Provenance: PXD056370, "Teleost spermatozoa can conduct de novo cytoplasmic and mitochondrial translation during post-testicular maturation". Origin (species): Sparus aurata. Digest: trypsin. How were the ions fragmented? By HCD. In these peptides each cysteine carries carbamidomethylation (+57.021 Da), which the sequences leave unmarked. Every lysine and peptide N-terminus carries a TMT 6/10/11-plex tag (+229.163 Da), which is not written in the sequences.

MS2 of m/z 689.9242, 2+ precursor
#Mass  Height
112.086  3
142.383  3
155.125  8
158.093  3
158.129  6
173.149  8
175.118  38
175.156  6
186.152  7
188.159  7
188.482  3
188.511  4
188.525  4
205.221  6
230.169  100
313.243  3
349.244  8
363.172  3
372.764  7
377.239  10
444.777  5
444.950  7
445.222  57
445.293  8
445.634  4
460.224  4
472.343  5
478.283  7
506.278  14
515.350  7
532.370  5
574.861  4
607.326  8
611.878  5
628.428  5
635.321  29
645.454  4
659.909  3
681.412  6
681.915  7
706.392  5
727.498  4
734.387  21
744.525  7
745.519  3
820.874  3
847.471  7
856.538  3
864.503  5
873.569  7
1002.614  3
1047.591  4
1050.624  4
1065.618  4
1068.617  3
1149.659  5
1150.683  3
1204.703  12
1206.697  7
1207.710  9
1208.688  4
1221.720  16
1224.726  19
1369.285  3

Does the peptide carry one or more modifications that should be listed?
No, there is none to report.

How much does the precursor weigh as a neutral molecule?
(m/z − 1.00728) × 2 = 1377.834 Da.

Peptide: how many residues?
7 amino acid residues.

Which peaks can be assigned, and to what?
immonium R-NH3	112.086
y_1-NH3+	158.093
y_1+	175.118
intact tag	230.169
a_1+	349.244
y_4++	372.764
b_1+	377.239
a_2+	478.283
b_2+	506.278
y_2-NH3+	515.350
y_2+	532.370
a_3+	607.326
y_3-NH3+	628.428
b_3+	635.321
y_3+	645.454
p-NH3++	681.412
p-NH3++ iso1	681.915
a_4+	706.392
y_4-NH3+	727.498
b_4+	734.387
y_4+	744.525
y_4+ iso1	745.519
b_5+	847.471
y_5-NH3+	856.538
y_5+	873.569
y_6+	1002.614

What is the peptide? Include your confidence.
FEEVLKR
Est. probability: 99%

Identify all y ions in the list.
y1, y2, y3, y4, y5 and y6.